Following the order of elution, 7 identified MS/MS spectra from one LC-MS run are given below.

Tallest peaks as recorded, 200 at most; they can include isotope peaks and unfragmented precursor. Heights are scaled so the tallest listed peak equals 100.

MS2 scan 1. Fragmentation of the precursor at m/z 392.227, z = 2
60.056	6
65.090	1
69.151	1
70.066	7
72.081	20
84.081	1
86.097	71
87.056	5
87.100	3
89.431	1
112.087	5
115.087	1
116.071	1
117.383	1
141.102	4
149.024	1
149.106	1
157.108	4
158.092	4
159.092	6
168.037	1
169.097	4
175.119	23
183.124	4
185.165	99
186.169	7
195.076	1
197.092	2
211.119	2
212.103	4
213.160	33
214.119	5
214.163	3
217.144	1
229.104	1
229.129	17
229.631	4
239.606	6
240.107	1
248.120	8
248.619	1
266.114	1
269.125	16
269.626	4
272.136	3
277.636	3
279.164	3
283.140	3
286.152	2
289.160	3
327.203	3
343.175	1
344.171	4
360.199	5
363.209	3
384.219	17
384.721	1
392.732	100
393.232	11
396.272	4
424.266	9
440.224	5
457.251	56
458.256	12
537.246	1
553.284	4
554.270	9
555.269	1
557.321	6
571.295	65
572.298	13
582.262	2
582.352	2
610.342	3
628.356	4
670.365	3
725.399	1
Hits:
1. LVNPANR	99%
Assignments: 70.066 [Imm-P]; 72.081 [Imm-V]; 86.097 [Imm-L/I]; 87.056 [Imm-N]; 87.100 [Imm-L/I iso1]; 112.087 [Imm-R-NH3]; 141.102 [int PA-CO]; 157.108 [y1-H2O]; 158.092 [y1-NH3]; 169.097 [int PA]; 175.119 [y1]; 185.165 [a2]; 186.169 [a2 iso1]; 212.103 [int NP]; 213.160 [b2]; 214.119 [int VN]; 214.163 [b2 iso1]; 229.129 [y4(2+)]; 229.631 [y4(2+) iso1]; 272.136 [y2-NH3]; 277.636 [y5-NH3(2+)]; 283.140 [int NPA]; 286.152 [y5(2+)]; 289.160 [y2]; 327.203 [b3]; 343.175 [y3-NH3]; 360.199 [y3]; 440.224 [y4-NH3]; 457.251 [y4]; 458.256 [y4 iso1]; 554.270 [y5-NH3]; 555.269 [y5-NH3 iso1]; 571.295 [y5]; 572.298 [y5 iso1]; 670.365 [y6]

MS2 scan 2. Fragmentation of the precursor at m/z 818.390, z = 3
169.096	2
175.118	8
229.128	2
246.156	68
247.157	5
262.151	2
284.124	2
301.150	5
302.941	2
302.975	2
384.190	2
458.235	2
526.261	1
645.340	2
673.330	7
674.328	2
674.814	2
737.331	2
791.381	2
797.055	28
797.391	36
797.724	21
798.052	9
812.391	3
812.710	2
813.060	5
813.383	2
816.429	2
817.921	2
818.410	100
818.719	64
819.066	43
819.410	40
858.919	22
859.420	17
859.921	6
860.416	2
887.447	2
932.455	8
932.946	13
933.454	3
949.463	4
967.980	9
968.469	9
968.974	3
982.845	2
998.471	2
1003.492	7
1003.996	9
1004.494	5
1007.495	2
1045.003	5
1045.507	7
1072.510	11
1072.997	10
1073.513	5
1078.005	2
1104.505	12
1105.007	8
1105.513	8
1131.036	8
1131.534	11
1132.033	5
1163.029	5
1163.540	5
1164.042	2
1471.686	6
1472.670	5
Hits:
1. KGDM(+15.99)AAFPLSAAGRDEQAYPDAR	90%
Assignments: 169.096 [b2-NH3]; 175.118 [y1]; 229.128 [y2-NH3]; 246.156 [y2]; 247.157 [y2 iso1]; 284.124 [b3-NH3]; 301.150 [b3]; 384.190 [b4-CH4SO]; 458.235 [y4]; 526.261 [b6-CH4SO]; 673.330 [b7-CH4SO]; 674.328 [b7-CH4SO iso1]; 674.814 [y12(2+)]; 737.331 [b7]; 797.055 [precursor-CH4SO(3+)]; 797.391 [precursor-CH4SO(3+) iso1]; 797.724 [precursor-CH4SO(3+) iso2]; 798.052 [precursor-CH4SO(3+) iso3]; 812.391 [precursor-H2O(3+)]; 812.710 [precursor-NH3(3+)]; 858.919 [y16(2+)]; 859.420 [y16(2+) iso1]; 859.921 [y16(2+) iso2]; 860.416 [y16(2+) iso3]; 932.455 [y17(2+)]; 967.980 [y18(2+)]; 998.471 [b19(2+)]; 1003.492 [y19(2+)]; 1003.996 [y19(2+) iso1]; 1004.494 [y19(2+) iso2]; 1104.505 [b21(2+)]; 1105.007 [b21(2+) iso1]; 1105.513 [b21(2+) iso2]; 1131.036 [y22-CH4SO(2+)]; 1131.534 [y22-CH4SO(2+) iso1]; 1132.033 [y22-CH4SO(2+) iso2]; 1163.029 [y22(2+)]; 1163.540 [y22(2+) iso1]; 1164.042 [y22(2+) iso2]

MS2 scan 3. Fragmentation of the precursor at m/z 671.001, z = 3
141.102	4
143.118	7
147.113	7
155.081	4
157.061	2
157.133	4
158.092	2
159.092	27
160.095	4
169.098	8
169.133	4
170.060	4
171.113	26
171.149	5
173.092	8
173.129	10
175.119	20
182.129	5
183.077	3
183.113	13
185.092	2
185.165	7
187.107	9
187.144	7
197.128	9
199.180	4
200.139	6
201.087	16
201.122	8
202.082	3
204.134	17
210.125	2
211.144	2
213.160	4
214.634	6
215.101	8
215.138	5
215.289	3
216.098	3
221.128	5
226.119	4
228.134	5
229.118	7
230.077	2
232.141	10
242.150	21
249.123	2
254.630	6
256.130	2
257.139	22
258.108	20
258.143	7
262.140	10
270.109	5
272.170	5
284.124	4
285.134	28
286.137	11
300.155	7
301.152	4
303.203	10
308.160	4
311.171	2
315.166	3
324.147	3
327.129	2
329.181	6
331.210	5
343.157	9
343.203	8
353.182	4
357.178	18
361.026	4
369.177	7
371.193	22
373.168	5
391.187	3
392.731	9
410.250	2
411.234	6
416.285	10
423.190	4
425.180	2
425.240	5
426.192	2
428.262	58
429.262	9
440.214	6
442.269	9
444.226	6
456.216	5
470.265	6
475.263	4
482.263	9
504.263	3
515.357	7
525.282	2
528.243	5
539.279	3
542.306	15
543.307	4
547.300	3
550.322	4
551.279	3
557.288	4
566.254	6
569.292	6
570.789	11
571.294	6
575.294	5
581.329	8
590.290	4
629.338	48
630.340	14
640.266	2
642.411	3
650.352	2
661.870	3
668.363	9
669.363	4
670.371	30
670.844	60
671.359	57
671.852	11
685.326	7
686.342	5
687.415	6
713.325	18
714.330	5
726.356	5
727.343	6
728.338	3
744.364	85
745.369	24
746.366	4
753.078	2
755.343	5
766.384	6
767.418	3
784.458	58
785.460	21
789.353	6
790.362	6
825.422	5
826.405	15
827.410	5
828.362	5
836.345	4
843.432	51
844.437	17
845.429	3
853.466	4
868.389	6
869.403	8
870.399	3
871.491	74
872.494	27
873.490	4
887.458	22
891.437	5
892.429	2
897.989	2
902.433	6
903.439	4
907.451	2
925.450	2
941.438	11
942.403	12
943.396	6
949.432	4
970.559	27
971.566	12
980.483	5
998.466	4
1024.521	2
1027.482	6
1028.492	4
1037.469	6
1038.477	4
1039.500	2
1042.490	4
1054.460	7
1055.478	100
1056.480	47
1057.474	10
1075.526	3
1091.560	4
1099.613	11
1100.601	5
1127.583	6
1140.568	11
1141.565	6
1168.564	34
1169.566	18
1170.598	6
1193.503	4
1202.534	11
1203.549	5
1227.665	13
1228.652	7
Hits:
1. IGEEHFIDGGIVDSNPVGR	99%
Assignments: 143.118 [a2]; 158.092 [y1-NH3]; 169.133 [int PV-CO]; 171.113 [b2]; 175.119 [y1]; 185.165 [int IV-CO]; 187.107 [int VD-CO]; 197.128 [int PV]; 201.122 [int ID-CO]; 202.082 [int SN]; 213.160 [int IV]; 214.634 [y4(2+)]; 215.101 [int VD]; 228.134 [int GGI]; 229.118 [int ID]; 230.077 [int DGG]; 232.141 [y2]; 257.139 [int HF-CO]; 258.143 [int HF-CO iso1]; 285.134 [int HF]; 286.137 [int HF iso1]; 300.155 [b3]; 311.171 [int NPV]; 331.210 [y3]; 410.250 [y4-H2O]; 411.234 [y4-NH3]; 428.262 [y4]; 429.262 [y4 iso1]; 525.282 [y5-NH3]; 528.243 [b10(2+)]; 542.306 [y5]; 543.307 [y5 iso1]; 566.254 [b5]; 629.338 [y6]; 630.340 [y6 iso1]; 713.325 [b6]; 714.330 [b6 iso1]; 726.356 [y7-H2O]; 727.343 [y7-NH3]; 744.364 [y7]; 745.369 [y7 iso1]; 746.366 [y7 iso2]; 825.422 [y8-H2O]; 826.405 [b7]; 827.410 [b7 iso1]; 843.432 [y8]; 844.437 [y8 iso1]; 941.438 [b8]; 998.466 [b9]; 1027.482 [a10]; 1028.492 [a10 iso1]; 1037.469 [b10-H2O]; 1038.477 [b10-H2O iso1]; 1055.478 [b10]; 1056.480 [b10 iso1]; 1057.474 [b10 iso2]; 1140.568 [a11]; 1141.565 [a11 iso1]; 1168.564 [b11]; 1169.566 [b11 iso1]
Apparently also in the isolation window: IGAEVSPGDVLVGK, 2+, precursor 670.87. Ions: 147.113 [y1]; 204.134 [y2]; 242.150 [b3]; 303.203 [y3]; 371.193 [b4]; 416.285 [y4]; 470.265 [b5]; 515.357 [y5]; 784.458 [y8]; 871.491 [y9]; 970.559 [y10]; 1227.665 [y13]

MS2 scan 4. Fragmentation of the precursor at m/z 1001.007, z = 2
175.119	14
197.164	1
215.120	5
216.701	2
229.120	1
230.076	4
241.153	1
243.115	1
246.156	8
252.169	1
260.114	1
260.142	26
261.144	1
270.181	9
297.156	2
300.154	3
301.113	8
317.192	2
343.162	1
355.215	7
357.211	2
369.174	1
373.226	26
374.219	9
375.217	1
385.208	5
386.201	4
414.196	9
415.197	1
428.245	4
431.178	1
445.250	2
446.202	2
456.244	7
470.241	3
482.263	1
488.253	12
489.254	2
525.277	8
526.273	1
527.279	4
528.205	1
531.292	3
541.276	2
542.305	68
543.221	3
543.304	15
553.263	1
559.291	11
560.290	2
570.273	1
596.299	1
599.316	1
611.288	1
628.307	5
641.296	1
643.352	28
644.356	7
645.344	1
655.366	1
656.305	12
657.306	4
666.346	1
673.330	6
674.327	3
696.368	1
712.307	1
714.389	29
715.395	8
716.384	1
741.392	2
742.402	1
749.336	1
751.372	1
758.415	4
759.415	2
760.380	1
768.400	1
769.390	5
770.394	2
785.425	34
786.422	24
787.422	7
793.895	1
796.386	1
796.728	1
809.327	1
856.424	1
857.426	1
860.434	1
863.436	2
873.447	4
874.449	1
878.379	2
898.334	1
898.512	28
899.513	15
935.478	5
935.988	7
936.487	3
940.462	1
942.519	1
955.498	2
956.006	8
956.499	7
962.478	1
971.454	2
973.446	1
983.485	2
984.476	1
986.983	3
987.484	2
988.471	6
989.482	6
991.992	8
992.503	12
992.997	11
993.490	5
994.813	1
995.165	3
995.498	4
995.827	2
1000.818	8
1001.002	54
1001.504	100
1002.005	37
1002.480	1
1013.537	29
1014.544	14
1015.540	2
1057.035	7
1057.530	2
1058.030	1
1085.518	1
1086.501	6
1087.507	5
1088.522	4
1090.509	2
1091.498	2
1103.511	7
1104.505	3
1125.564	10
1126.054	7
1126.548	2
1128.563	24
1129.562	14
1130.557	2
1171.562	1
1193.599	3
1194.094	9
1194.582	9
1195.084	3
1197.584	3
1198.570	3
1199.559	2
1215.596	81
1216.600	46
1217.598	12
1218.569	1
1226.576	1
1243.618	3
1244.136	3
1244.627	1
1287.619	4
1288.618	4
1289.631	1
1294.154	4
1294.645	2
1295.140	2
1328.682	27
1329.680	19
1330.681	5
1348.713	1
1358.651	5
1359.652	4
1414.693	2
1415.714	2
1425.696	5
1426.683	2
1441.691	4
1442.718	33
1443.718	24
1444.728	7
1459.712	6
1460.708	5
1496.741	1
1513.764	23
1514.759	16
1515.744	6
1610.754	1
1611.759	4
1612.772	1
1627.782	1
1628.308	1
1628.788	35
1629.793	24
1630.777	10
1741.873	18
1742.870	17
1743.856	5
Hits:
1. MKIDANLSDDLAATPAGAAR	99%
Assignments: 175.119 [y1]; 229.120 [int ID]; 243.115 [b2-NH3]; 246.156 [y2]; 260.142 [b2]; 261.144 [b2 iso1]; 297.156 [int PAGA]; 300.154 [int IDA]; 301.113 [int DAN]; 317.192 [y3]; 355.215 [b3-H2O]; 357.211 [int KID]; 373.226 [b3]; 374.219 [y4]; 386.201 [int ANLS]; 414.196 [int IDAN]; 415.197 [int IDAN iso1]; 431.178 [int LSDD]; 445.250 [y5]; 470.241 [b4-H2O]; 488.253 [b4]; 489.254 [b4 iso1]; 525.277 [y6-NH3]; 531.292 [a5]; 541.276 [b5-H2O]; 542.305 [y6]; 543.304 [y6 iso1]; 559.291 [b5]; 560.290 [b5 iso1]; 643.352 [y7]; 644.356 [y7 iso1]; 656.305 [b6-NH3]; 657.306 [b6-NH3 iso1]; 673.330 [b6]; 714.389 [y8]; 715.395 [y8 iso1]; 768.400 [b7-H2O]; 769.390 [b7-NH3]; 770.394 [b7-NH3 iso1]; 785.425 [y9]; 786.422 [y9 iso1]; 787.422 [y9 iso2]; 856.424 [b8-NH3]; 857.426 [b8-NH3 iso1]; 873.447 [b8]; 874.449 [b8 iso1]; 898.512 [y10]; 899.513 [y10 iso1]; 935.478 [y19(2+)]; 935.988 [y19(2+) iso1]; 936.487 [y19(2+) iso2]; 971.454 [b9-NH3]; 988.471 [b9]; 989.482 [b9 iso1]; 991.992 [precursor-H2O(2+)]; 992.503 [precursor-NH3(2+)]; 992.997 [precursor-NH3(2+) iso1]; 1001.002 [precursor(2+)]; 1001.504 [precursor(2+) iso1]; 1002.005 [precursor(2+) iso2]; 1013.537 [y11]; 1014.544 [y11 iso1]; 1015.540 [y11 iso2]; 1103.511 [b10]; 1104.505 [b10 iso1]; 1128.563 [y12]; 1129.562 [y12 iso1]; 1130.557 [y12 iso2]; 1197.584 [y13-H2O]; 1198.570 [b11-H2O]; 1215.596 [y13]; 1216.600 [y13 iso1]; 1217.598 [y13 iso2]; 1287.619 [b12]; 1288.618 [b12 iso1]; 1289.631 [b12 iso2]; 1328.682 [y14]; 1329.680 [y14 iso1]; 1330.681 [y14 iso2]; 1358.651 [b13]; 1359.652 [b13 iso1]; 1425.696 [y15-NH3]; 1441.691 [b14-H2O]; 1442.718 [y15]; 1443.718 [y15 iso1]; 1444.728 [y15 iso2]; 1459.712 [b14]; 1460.708 [b14 iso1]; 1496.741 [y16-NH3]; 1513.764 [y16]; 1514.759 [y16 iso1]; 1611.759 [y17-NH3]; 1612.772 [y17-NH3 iso1]; 1627.782 [b16]; 1628.788 [y17]; 1629.793 [y17 iso1]; 1741.873 [y18]; 1742.870 [y18 iso1]

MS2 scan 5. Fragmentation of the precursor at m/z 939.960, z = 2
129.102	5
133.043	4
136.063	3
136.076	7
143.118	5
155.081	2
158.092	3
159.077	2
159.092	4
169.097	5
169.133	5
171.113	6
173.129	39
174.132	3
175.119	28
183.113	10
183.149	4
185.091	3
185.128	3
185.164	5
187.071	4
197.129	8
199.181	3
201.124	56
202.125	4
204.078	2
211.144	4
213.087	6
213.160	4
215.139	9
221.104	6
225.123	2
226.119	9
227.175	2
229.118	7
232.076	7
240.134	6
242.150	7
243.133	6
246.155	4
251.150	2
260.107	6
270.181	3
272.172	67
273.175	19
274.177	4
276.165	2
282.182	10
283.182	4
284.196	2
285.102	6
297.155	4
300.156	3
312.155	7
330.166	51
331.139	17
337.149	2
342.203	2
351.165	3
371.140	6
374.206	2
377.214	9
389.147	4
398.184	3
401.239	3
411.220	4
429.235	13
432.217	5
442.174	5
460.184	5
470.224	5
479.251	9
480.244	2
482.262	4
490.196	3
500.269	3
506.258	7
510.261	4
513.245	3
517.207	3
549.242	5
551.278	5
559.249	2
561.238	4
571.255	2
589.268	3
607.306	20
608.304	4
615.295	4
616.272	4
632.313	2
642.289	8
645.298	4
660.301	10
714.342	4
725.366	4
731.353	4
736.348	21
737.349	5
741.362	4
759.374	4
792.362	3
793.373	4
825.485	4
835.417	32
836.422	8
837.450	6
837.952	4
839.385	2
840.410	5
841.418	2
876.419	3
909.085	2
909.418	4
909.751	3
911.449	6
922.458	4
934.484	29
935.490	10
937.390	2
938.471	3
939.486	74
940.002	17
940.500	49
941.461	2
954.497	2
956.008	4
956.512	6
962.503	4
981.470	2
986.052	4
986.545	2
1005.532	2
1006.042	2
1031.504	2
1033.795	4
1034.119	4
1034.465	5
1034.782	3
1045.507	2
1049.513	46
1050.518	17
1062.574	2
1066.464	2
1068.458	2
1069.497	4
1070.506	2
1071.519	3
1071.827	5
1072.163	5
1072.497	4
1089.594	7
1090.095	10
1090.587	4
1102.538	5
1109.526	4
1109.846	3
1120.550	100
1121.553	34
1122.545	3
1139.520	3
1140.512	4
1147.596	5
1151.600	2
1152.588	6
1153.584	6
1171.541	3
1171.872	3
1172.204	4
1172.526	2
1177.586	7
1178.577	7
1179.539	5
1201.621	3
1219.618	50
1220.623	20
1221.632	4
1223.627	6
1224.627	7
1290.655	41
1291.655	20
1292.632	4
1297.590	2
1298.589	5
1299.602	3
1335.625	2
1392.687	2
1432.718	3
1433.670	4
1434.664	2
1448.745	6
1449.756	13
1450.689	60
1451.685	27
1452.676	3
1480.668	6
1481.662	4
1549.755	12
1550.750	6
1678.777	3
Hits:
1. SLEVC(+57.02)AVADVVETETTR	99%
Assignments: 133.043 [Imm-C(cam)]; 143.118 [int AV-CO]; 158.092 [y1-NH3]; 159.077 [int AD-CO]; 171.113 [int AV]; 173.129 [a2]; 174.132 [a2 iso1]; 175.119 [y1]; 183.113 [b2-H2O]; 187.071 [int AD]; 201.124 [b2]; 202.125 [b2 iso1]; 204.078 [int C(+57.02)A-CO]; 215.139 [int LE-CO]; 225.123 [int LE-H2O]; 229.118 [int EV]; 232.076 [int C(+57.02)A]; 242.150 [int AVA]; 243.133 [int LE]; 260.107 [int VC(+57.02)]; 276.165 [y2]; 312.155 [b3-H2O]; 330.166 [b3]; 342.203 [int LEV]; 371.140 [int EVC(+57.02)-H2O]; 377.214 [y3]; 389.147 [int EVC(+57.02)]; 401.239 [a4]; 411.220 [b4-H2O]; 429.235 [b4]; 460.184 [int EVC(+57.02)A]; 506.258 [y4]; 571.255 [b5-H2O]; 589.268 [b5]; 607.306 [y5]; 608.304 [y5 iso1]; 642.289 [b6-H2O]; 660.301 [b6]; 736.348 [y6]; 737.349 [y6 iso1]; 741.362 [b7-H2O]; 759.374 [b7]; 835.417 [y7]; 836.422 [y7 iso1]; 934.484 [y8]; 935.490 [y8 iso1]; 1031.504 [y9-H2O]; 1049.513 [y9]; 1050.518 [y9 iso1]; 1102.538 [y10-H2O]; 1120.550 [y10]; 1121.553 [y10 iso1]; 1219.618 [y11]; 1220.623 [y11 iso1]; 1221.632 [y11 iso2]; 1290.655 [y12]; 1291.655 [y12 iso1]; 1433.670 [y13-NH3]; 1434.664 [y13-NH3 iso1]; 1450.689 [y13]; 1451.685 [y13 iso1]; 1452.676 [y13 iso2]; 1549.755 [y14]; 1550.750 [y14 iso1]

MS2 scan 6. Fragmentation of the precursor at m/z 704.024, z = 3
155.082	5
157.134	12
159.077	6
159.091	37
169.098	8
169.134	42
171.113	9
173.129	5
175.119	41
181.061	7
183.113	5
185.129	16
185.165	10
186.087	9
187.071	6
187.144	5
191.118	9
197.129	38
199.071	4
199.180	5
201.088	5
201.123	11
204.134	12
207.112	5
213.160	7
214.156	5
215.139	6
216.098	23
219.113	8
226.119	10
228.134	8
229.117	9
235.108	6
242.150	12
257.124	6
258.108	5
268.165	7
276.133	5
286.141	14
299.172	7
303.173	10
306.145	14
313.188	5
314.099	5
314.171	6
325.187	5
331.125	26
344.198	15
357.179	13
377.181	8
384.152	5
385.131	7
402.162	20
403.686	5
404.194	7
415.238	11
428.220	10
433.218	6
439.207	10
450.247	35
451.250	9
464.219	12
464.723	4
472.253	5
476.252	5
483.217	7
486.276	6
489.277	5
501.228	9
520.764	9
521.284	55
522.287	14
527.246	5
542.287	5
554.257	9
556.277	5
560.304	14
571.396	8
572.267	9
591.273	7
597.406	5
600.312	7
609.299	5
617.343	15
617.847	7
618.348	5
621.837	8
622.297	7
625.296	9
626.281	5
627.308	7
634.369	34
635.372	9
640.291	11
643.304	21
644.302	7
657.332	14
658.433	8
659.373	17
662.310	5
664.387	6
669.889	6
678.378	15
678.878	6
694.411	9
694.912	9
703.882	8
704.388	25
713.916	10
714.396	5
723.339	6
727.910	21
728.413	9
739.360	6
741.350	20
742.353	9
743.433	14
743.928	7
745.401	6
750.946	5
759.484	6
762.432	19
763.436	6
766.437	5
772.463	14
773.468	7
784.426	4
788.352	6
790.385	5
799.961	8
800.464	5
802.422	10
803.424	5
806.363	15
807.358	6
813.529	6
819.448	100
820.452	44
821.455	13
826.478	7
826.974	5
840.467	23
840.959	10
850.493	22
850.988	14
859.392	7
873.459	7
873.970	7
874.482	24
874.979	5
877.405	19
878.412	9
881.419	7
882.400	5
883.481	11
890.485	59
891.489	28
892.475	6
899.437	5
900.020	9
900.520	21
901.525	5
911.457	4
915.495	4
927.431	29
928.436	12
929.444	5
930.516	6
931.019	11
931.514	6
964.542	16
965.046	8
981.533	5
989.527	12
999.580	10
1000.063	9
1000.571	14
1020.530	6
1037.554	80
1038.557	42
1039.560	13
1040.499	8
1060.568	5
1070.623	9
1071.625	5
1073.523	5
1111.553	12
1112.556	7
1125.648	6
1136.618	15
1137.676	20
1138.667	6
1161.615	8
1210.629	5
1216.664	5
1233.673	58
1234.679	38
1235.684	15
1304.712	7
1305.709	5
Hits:
1. SQDAVAAYAPVFAGQLAFQR	90%
Assignments: 157.134 [int LA-CO]; 159.077 [int DA-CO]; 169.098 [int AP]; 169.134 [int PV-CO]; 171.113 [int AV]; 175.119 [y1]; 185.129 [int LA]; 186.087 [int GQ]; 187.071 [int DA]; 191.118 [int FA-CO]; 197.129 [int PV]; 199.071 [b2-NH3]; 207.112 [int AY-CO]; 214.156 [int QL-CO]; 216.098 [b2]; 219.113 [int FA]; 235.108 [int AY]; 242.150 [int QL]; 257.124 [int AGQ]; 268.165 [int APV]; 276.133 [int FQ]; 286.141 [int DAV]; 299.172 [int GQL]; 306.145 [int AAY]; 313.188 [int QLA]; 314.099 [b3-NH3]; 331.125 [b3]; 344.198 [int PVF]; 357.179 [int DAVA]; 377.181 [int AAYA]; 384.152 [b4-H2O]; 385.131 [b4-NH3]; 402.162 [b4]; 404.194 [int FAGQ]; 415.238 [int APVF]; 433.218 [y3-NH3]; 450.247 [y3]; 451.250 [y3 iso1]; 472.253 [int PVFAG]; 483.217 [b5-H2O]; 501.228 [b5]; 521.284 [y4]; 522.287 [y4 iso1]; 554.257 [b6-H2O]; 560.304 [y10-NH3(2+)]; 572.267 [b6]; 600.312 [int PVFAGQ]; 617.343 [y11(2+)]; 617.847 [y11(2+) iso1]; 618.348 [y11(2+) iso2]; 625.296 [b7-H2O]; 626.281 [b7-NH3]; 634.369 [y5]; 635.372 [y5 iso1]; 643.304 [b7]; 644.302 [b7 iso1]; 745.401 [y6-NH3]; 762.432 [y6]; 763.436 [y6 iso1]; 788.352 [b8-H2O]; 802.422 [y7-NH3]; 803.424 [y7-NH3 iso1]; 806.363 [b8]; 819.448 [y7]; 820.452 [y7 iso1]; 821.455 [y7 iso2]; 859.392 [b9-H2O]; 873.459 [y8-NH3]; 877.405 [b9]; 878.412 [b9 iso1]; 890.485 [y8]; 891.489 [y8 iso1]; 1020.530 [y9-NH3]; 1037.554 [y9]; 1038.557 [y9 iso1]; 1039.560 [y9 iso2]; 1073.523 [b11]; 1136.618 [y10]; 1233.673 [y11]; 1234.679 [y11 iso1]; 1235.684 [y11 iso2]; 1304.712 [y12]; 1305.709 [y12 iso1]
Apparently also in the isolation window: VLPDGGELAVTADDTSAVLLR, 3+, precursor 704.71. Ions: 213.160 [b2]; 571.396 [y5]; 989.527 [y9]; 1060.568 [y10]; 1161.615 [y11]

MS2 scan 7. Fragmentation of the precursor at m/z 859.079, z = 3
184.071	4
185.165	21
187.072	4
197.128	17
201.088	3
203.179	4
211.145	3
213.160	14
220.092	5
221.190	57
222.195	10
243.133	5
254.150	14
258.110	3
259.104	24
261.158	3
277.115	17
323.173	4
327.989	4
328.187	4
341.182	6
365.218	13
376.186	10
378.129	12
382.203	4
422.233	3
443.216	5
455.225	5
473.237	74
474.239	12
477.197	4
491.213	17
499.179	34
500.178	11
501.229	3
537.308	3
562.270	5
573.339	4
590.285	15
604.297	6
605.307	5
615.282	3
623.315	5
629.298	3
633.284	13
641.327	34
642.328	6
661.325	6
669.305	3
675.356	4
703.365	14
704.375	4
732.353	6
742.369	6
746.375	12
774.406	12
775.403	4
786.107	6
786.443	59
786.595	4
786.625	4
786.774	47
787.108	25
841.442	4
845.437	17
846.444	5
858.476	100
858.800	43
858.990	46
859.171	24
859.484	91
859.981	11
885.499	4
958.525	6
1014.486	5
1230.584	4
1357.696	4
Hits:
1. LVDDFIAALDNSAEGAGSSTPAPVGSGG	99%
Assignments: 185.165 [a2]; 187.072 [int EG]; 197.128 [int PV]; 201.088 [int AE]; 213.160 [b2]; 220.092 [y3]; 254.150 [int PVG]; 258.110 [int AEG]; 259.104 [y4-H2O]; 277.115 [y4]; 328.187 [b3]; 341.182 [int PVGS]; 365.218 [int PAPV]; 376.186 [y5]; 378.129 [int DDF]; 443.216 [b4]; 455.225 [y6-H2O]; 473.237 [y6]; 474.239 [y6 iso1]; 477.197 [int VDDF]; 491.213 [int DDFI]; 590.285 [b5]; 623.315 [y8-H2O]; 641.327 [y8]; 642.328 [y8 iso1]; 703.365 [b6]; 704.375 [b6 iso1]; 742.369 [y9]; 774.406 [b7]; 775.403 [b7 iso1]; 845.437 [b8]; 846.444 [b8 iso1]; 958.525 [b9]

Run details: In terms of species, the sample is from Frankia alni ACN14a. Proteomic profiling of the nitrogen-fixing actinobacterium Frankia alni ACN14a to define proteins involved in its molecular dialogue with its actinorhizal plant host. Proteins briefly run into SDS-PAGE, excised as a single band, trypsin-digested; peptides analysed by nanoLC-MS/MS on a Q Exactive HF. The sample: strain: ACN14a. Proteins were digested with trypsin.